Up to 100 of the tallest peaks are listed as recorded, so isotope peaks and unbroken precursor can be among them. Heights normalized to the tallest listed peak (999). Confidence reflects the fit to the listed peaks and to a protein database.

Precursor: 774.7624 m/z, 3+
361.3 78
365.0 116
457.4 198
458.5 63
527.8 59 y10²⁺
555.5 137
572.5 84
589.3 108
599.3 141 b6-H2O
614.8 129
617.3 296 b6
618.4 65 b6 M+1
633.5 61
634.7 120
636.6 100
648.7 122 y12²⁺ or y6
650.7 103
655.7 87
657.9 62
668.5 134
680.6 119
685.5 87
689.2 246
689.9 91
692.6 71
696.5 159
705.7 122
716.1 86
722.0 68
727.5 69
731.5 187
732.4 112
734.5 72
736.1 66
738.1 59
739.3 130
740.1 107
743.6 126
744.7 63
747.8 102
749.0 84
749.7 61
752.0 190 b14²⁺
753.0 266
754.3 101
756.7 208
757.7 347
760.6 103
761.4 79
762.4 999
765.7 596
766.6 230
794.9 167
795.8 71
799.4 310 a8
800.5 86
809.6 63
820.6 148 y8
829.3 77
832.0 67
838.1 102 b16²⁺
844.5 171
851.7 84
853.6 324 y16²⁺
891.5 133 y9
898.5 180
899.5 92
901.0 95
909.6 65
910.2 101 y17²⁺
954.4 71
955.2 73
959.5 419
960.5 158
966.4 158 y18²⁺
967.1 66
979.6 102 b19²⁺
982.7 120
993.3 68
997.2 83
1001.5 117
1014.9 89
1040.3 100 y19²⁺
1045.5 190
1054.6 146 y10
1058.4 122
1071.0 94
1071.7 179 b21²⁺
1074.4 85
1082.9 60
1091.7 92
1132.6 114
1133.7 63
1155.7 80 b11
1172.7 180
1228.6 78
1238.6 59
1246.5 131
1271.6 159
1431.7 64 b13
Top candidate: TAAFLLPILSQIYADGPGEALR(+6.02) - 99%
Modifications: a heavy SILAC label on R22
Chemical formula: C101[13C]6H170N26O31
Calculated monoisotopic mass: 2321.2727 Da
Precursor error: -3.1 ppm
Intensity explained: 21%
Cleavages seen: 11 of 21
Protein match: ATP-dependent RNA helicase DDX3X (Ddx3x, Q62167)
Position in protein: 231-252
Observed mass: 2321.265 Da

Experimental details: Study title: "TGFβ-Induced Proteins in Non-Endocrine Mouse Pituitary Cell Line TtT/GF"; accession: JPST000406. Sampled organism(s): Mus musculus. Sample details: strain: TtT/GF; material: cultured cells; silac mix: vehicle (light) and TGFβ (heavy); fraction: fraction 4. Protease used: trypsin. Instrument | LTQ Orbitrap. Expect fragment mass errors of up to 0.5 m/z.